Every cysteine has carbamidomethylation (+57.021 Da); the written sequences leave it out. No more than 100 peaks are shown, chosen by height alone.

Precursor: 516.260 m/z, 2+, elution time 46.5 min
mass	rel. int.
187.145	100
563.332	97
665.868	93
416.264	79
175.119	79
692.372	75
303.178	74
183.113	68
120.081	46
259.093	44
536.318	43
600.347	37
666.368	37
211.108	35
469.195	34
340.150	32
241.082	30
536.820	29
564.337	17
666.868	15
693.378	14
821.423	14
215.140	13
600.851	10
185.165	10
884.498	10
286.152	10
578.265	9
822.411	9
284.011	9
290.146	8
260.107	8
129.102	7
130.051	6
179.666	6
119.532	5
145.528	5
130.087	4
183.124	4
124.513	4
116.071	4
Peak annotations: 175.12 y1 | 303.18 y2 | 416.26 y3 | 563.33 y4 | 692.37 y5 | 821.42 y6 | 211.11 b2 | 340.15 b3 | 469.20 b4 | 286.15 y2-NH3 | 183.11 a2 | 241.08 internal-EE-H2O | 259.09 internal-EE | 120.08 imm(F) | 564.34 y4 iso1 | 693.38 y5 iso1
Candidates:
- [-17.0265]-QVEEFLQR (0.90)
PTMs: cyclisation to pyroglutamate on the N-terminus
Matched intensity: 61%
Organism: Homo sapiens

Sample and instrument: Taxon: Homo sapiens. The peptides come from proteins digested with trypsin. Precursors were fragmented using HCD.